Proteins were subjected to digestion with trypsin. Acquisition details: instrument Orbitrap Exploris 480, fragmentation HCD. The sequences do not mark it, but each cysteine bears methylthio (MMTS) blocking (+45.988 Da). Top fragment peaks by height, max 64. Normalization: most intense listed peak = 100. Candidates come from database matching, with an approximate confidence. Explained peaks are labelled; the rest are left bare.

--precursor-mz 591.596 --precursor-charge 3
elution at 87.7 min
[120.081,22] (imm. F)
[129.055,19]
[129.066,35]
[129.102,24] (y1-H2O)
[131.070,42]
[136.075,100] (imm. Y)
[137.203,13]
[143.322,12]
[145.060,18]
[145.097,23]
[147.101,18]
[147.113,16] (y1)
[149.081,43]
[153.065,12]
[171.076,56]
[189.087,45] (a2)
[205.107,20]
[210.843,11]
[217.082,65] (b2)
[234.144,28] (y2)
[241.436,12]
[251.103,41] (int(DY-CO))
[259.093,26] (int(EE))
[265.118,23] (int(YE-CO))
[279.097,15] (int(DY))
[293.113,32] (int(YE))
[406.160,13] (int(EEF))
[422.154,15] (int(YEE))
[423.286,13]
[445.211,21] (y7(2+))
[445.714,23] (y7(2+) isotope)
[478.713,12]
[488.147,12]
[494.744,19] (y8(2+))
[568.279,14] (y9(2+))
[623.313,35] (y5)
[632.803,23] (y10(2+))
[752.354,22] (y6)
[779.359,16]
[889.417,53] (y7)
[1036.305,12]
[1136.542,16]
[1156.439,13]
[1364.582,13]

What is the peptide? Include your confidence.
TDYEEFVHEFQNSK - very strong

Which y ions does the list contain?
y1, y2, y5, y6, y7, y8, y9 and y10.